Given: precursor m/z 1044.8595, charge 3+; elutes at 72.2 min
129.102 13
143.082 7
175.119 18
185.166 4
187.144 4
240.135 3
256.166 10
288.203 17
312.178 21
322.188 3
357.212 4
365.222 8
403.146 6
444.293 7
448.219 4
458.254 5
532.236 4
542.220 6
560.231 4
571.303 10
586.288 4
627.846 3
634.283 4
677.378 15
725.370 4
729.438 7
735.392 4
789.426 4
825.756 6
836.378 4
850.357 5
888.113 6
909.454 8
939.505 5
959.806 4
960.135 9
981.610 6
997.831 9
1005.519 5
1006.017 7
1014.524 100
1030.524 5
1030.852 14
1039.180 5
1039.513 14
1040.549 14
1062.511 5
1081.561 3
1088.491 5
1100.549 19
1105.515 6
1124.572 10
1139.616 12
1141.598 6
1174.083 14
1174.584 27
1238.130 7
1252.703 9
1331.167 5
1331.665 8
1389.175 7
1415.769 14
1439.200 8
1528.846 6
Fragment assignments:
- 175.12: y1
- 288.20: y2
- 444.29: y4
- 729.44: y6
- 365.22: y6^2
- 458.25: y8^2
- 1141.60: y10
- 571.30: y10^2
- 627.85: y11^2
- 677.38: y12^2
- 909.45: y16^2
- 1014.52: y18^2
- 1100.55: y20^2
- 1174.08: y21^2
- 1238.13: y22^2
- 1331.17: y24^2
- 1439.20: y26^2
- 959.81: y26^3
- 143.08: b1
- 256.17: b2
- 357.21: b3
- 1105.52: b10
- 1124.57: y10-17
- 1005.52: y18-18^2
- 1006.02: y18-17^2
- 1088.49: b10-17
- 1039.18: parent-17^3
- 403.15: internal-TDGE
- 448.22: internal-KFGD
- 960.14: y26^3+i
- 1039.51: parent-17^3+i
- 1174.58: y21^2+i
- 1331.67: y24^2+i
Best match: (+43.01)-VITDGEKFGDPLGYEDVIPEADREGVIR
Confidence: 99%
Calculated mass: 3131.5411 Da
Matched intensity: 65%
Cleavages seen: 17 of 27
Protein: Integrin alpha-M (ITGAM, P11215)
Residues: 255-282
Protein's organism: Homo sapiens
Neutral mass: 3131.557 Da

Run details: The sample was sourced from Homo sapiens. Conditions of this sample: clinical group: histologically normal; time: adult; material: natural killer cells; extract: basic reversed-phase peptide fractionation; method: basic reversed-phase fractionation, LTQ Orbitrap Elite; fraction: 27. Fragmented by HCD.